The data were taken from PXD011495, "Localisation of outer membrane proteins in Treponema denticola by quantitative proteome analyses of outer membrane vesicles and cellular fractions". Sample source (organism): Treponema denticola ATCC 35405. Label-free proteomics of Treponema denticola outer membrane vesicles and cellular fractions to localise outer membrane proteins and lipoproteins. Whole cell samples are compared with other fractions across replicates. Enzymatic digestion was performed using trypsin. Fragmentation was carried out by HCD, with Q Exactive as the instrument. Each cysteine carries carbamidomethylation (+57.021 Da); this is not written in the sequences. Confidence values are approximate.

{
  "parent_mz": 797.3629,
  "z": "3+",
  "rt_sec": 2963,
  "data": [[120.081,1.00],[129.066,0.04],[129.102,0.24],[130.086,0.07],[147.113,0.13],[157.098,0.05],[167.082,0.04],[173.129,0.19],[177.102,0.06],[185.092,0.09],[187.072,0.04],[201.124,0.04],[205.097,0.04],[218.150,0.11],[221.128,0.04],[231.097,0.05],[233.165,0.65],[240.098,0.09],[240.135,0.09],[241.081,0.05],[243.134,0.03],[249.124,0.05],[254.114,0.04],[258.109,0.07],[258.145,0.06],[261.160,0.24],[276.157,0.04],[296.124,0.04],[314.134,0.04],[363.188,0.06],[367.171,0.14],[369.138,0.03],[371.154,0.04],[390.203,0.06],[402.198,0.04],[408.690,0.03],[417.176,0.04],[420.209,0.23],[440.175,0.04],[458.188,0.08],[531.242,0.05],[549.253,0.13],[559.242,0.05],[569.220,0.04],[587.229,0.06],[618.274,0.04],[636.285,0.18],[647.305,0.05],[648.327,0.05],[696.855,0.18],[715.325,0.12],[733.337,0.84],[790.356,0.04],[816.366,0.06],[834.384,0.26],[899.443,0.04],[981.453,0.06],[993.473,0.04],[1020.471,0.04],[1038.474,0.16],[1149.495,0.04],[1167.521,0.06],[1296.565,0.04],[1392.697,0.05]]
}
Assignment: FLEQEKM(+15.99)ATEEGFTPSEGSEK
Assignment confidence: firm, 99%
Calculated monoisotopic mass: 2389.0631 Da
Mass error: +1.6 ppm
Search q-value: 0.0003
Organism: Treponema denticola
Neutral mass: 2389.067 Da
Assignments:
147.113: y1
276.157: y2
363.188: y3
420.209: y4
549.253: y5
636.285: y6
733.337: y7
367.171: y7++
834.384: y8
981.453: y9
1038.474: y10
1167.521: y11
1296.565: y12
261.160: b2
390.203: b3
647.305: b5
993.473: b8
129.102: y1-H2O
130.086: y1-NH3
258.145: y2-H2O
402.198: y4-H2O
531.242: y5-H2O
618.274: y6-H2O
715.325: y7-H2O
408.690: y8-H2O++
1020.471: y10-H2O
233.165: a2
157.098: int PS-CO
167.082: int PS-H2O
177.102: int GF-CO
185.092: int PS
187.072: int EG
205.097: int GF
221.128: int FT-CO
231.097: int TE
240.098: int EQ-H2O
243.134: int LE
249.124: int FT
258.109: int EQ
296.124: int PSE-H2O
314.134: int PSE
371.154: int PSEG
458.188: int PSEGS
587.229: int PSEGSE
120.081: Imm-F